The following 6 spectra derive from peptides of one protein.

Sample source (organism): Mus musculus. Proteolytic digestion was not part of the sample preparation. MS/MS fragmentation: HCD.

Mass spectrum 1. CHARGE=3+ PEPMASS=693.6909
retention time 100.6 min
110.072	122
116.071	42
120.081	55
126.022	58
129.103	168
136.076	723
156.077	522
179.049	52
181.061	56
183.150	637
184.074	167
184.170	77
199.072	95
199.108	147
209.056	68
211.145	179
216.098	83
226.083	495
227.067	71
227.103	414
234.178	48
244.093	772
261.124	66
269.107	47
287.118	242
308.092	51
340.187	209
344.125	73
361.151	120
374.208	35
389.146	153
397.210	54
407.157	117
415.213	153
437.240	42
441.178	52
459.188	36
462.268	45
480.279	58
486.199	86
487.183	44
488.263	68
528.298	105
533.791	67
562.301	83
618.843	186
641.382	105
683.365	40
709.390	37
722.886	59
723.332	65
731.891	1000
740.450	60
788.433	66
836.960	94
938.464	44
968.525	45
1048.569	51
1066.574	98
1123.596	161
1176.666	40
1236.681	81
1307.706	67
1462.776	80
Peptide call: ENYPIPELGPNDVLLKMH
Assignment confidence: 0.99
Marked peaks:
156.077 → y(1)
287.118 → y(2)
415.213 → y(3)
528.298 → y(4)
641.382 → y(5)
740.450 → y(6)
1066.574 → y(9)
533.791 → y(9) 2+
1123.596 → y(10)
562.301 → y(10) 2+
1236.681 → y(11)
618.843 → y(11) 2+
683.365 → y(12) 2+
1462.776 → y(13)
731.891 → y(13) 2+
788.433 → y(14) 2+
836.960 → y(15) 2+
244.093 → b(2)
407.157 → b(3)
269.107 → y(2)-H2O
1048.569 → y(9)-H2O
722.886 → y(13)-H2O 2+
226.083 → b(2)-H2O
227.067 → b(2)-NH3
389.146 → b(3)-H2O
486.199 → b(4)-H2O
487.183 → b(4)-NH3
938.464 → b(8)-H2O
216.098 → a(2)
183.150 → internal-PI-CO
199.108 → internal-PE-CO
211.145 → internal-PI
227.103 → internal-PE
261.124 → internal-YP
340.187 → internal-IPE
374.208 → internal-YPI
397.210 → internal-PELG
437.240 → internal-PIPE
110.072 → imm. H
136.076 → imm. Y

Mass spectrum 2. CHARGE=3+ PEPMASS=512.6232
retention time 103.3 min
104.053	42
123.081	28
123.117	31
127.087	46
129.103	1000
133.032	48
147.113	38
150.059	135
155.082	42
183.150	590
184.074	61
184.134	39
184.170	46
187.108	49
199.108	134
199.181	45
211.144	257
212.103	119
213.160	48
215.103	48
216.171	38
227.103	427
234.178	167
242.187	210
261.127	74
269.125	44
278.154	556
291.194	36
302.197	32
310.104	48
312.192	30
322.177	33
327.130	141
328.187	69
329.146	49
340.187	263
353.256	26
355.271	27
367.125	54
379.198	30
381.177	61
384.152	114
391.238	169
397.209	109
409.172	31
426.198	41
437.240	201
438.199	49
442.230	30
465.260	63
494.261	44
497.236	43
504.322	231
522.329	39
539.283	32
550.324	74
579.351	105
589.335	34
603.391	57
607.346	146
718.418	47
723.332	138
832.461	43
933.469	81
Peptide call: PIPELGPNDVLLKM
Assignment confidence: 0.98
Marked peaks:
150.059 → y(1)
278.154 → y(2)
391.238 → y(3)
504.322 → y(4)
603.391 → y(5)
302.197 → y(5) 2+
718.418 → y(6)
832.461 → y(7)
465.260 → y(8) 2+
211.144 → b(2)
437.240 → b(4)
550.324 → b(5)
607.346 → b(6)
933.469 → b(9)
261.127 → y(2)-NH3
589.335 → b(6)-H2O
183.150 → a(2)
522.329 → a(5)
579.351 → a(6)
269.125 → internal-GPN
322.177 → internal-IPE-H2O
327.130 → internal-PND
328.187 → internal-DVL
329.146 → internal-NDV
340.187 → internal-IPE
355.271 → internal-LLK
384.152 → internal-GPND
397.209 → internal-PELG
426.198 → internal-PNDV
442.230 → internal-NDVL
494.261 → internal-PELGP
539.283 → internal-PNDVL
104.053 → imm. M

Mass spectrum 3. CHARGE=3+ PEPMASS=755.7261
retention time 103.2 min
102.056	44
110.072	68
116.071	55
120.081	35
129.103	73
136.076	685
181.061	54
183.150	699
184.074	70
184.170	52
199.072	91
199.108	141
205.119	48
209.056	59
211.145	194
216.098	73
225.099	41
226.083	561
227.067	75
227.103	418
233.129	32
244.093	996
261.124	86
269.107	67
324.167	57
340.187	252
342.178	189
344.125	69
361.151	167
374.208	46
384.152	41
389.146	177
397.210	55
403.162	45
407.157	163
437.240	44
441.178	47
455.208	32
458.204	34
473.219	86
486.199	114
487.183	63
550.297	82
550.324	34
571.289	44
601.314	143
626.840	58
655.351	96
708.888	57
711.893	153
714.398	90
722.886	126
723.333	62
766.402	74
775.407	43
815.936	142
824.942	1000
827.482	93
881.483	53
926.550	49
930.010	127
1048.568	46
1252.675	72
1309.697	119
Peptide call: ENYPIPELGPNDVLLKMHSV
Assignment confidence: 0.99
Marked peaks:
205.119 → y(2)
342.178 → y(3)
473.219 → y(4)
601.314 → y(5)
714.398 → y(6)
827.482 → y(7)
926.550 → y(8)
1252.675 → y(11)
626.840 → y(11) 2+
1309.697 → y(12)
655.351 → y(12) 2+
711.893 → y(13) 2+
824.942 → y(15) 2+
881.483 → y(16) 2+
930.010 → y(17) 2+
244.093 → b(2)
407.157 → b(3)
324.167 → y(3)-H2O
455.208 → y(4)-H2O
815.936 → y(15)-H2O 2+
226.083 → b(2)-H2O
227.067 → b(2)-NH3
389.146 → b(3)-H2O
486.199 → b(4)-H2O
487.183 → b(4)-NH3
102.056 → a(1)
216.098 → a(2)
183.150 → internal-PI-CO
199.108 → internal-PE-CO
211.145 → internal-PI
225.099 → internal-HS
227.103 → internal-PE
233.129 → internal-YP-CO
261.124 → internal-YP
269.107 → internal-MH
340.187 → internal-IPE
374.208 → internal-YPI
384.152 → internal-GPND
397.210 → internal-PELG
437.240 → internal-PIPE
550.324 → internal-PIPEL
110.072 → imm. H
136.076 → imm. Y

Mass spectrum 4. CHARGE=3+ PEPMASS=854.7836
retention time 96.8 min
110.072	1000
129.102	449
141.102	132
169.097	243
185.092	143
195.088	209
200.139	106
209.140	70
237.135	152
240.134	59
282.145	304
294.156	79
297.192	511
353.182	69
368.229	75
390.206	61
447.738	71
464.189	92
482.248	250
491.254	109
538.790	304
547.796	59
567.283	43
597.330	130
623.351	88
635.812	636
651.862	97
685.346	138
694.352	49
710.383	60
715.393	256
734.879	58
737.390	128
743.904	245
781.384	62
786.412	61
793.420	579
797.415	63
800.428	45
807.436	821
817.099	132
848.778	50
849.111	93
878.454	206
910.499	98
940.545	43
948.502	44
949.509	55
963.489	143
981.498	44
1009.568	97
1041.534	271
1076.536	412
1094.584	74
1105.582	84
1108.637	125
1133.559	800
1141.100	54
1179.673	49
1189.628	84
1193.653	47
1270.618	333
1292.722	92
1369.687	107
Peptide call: (+42.01)-AAPAKGENLSLVVHGPGDIRLENY
Assignment confidence: 0.99
Marked peaks:
694.352 → y(5)
807.436 → y(6)
1076.536 → y(9)
1133.559 → y(10)
567.283 → y(10) 2+
1270.618 → y(11)
635.812 → y(11) 2+
1369.687 → y(12)
685.346 → y(12) 2+
734.879 → y(13) 2+
948.502 → y(17) 2+
1041.534 → y(19) 2+
1105.582 → y(20) 2+
1141.100 → y(21) 2+
1189.628 → y(22) 2+
793.420 → y(22) 3+
817.099 → y(23) 3+
185.092 → b(2)
282.145 → b(3)
353.182 → b(4)
781.384 → b(8)
447.738 → b(9) 2+
981.498 → b(10)
491.254 → b(10) 2+
1094.584 → b(11)
547.796 → b(11) 2+
1193.653 → b(12)
597.330 → b(12) 2+
1292.722 → b(13)
715.393 → b(14) 2+
743.904 → b(15) 2+
878.454 → b(18) 2+
963.489 → b(10)-H2O
482.248 → b(10)-H2O 2+
538.790 → b(11)-H2O 2+
848.778 → precursor-H2O 3+
849.111 → precursor-NH3 3+
141.102 → internal-AP-CO
169.097 → internal-AP
195.088 → internal-HG
200.139 → internal-AK
209.140 → internal-VH-CO
237.135 → internal-VH
240.134 → internal-APA
294.156 → internal-VHG
297.192 → internal-PAK
368.229 → internal-APAK
110.072 → imm. H

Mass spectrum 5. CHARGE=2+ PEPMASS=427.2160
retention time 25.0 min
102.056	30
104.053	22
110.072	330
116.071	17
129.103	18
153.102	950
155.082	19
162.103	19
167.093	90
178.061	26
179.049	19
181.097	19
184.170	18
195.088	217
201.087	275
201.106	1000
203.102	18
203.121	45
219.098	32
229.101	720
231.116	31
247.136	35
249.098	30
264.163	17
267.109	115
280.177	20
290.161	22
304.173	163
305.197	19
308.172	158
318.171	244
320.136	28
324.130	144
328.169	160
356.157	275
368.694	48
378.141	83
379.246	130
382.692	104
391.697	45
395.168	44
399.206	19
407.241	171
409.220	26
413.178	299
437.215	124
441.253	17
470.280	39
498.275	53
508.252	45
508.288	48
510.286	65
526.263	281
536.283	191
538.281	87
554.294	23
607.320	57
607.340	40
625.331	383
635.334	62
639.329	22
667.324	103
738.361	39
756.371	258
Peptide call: PMVLGHEA
Assignment confidence: 0.99
Marked peaks:
219.098 → y(2)
356.157 → y(3)
413.178 → y(4)
526.263 → y(5)
625.331 → y(6)
756.371 → y(7)
229.101 → b(2)
328.169 → b(3)
441.253 → b(4)
498.275 → b(5)
635.334 → b(6)
318.171 → b(6) 2+
382.692 → b(7) 2+
201.087 → y(2)-H2O
395.168 → y(4)-H2O
508.252 → y(5)-H2O
607.320 → y(6)-H2O
738.361 → y(7)-H2O
201.106 → a(2)
470.280 → a(5)
607.340 → a(6)
167.093 → internal-GH-CO
195.088 → internal-GH
203.121 → internal-MV-CO
231.116 → internal-MV
249.098 → internal-HE-H2O
267.109 → internal-HE
308.172 → internal-LGH
324.130 → internal-GHE
407.241 → internal-VLGH
437.215 → internal-LGHE
102.056 → imm. E
104.053 → imm. M
110.072 → imm. H

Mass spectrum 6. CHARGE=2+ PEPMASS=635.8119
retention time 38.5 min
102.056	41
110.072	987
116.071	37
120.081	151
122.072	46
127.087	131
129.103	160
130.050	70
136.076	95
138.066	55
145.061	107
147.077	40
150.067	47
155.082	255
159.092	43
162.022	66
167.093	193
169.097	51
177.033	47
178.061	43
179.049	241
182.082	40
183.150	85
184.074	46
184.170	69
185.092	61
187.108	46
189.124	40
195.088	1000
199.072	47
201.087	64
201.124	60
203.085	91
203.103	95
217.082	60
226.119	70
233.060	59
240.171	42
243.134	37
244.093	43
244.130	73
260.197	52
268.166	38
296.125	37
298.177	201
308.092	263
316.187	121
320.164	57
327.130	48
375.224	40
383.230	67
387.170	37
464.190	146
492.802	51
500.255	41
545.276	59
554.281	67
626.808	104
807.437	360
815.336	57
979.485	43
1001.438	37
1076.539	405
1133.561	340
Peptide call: HGPGDIRLENY
Assignment confidence: 0.99
Marked peaks:
182.082 → y(1)
296.125 → y(2)
807.437 → y(6)
979.485 → y(8)
1076.539 → y(9)
1133.561 → y(10)
195.088 → b(2)
464.190 → b(5)
545.276 → b(10) 2+
167.093 → a(2)
626.808 → precursor-H2O 2+
127.087 → internal-GP-CO
155.082 → internal-GP
243.134 → internal-LE
244.093 → internal-EN
327.130 → internal-GPGD
102.056 → imm. E
110.072 → imm. H
136.076 → imm. Y

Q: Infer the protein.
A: Sorbitol dehydrogenase (Sord, Q64442).

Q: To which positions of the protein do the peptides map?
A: AAPAKGENLSLVVHGPGDIRLENY (2-25), HGPGDIRLENY (15-25), ENYPIPELGPNDVLLKMH (23-40), ENYPIPELGPNDVLLKMHSV (23-42), PIPELGPNDVLLKM (26-39), PMVLGHEA (65-72).

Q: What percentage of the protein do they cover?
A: 49 of 357 residues, which is 14%.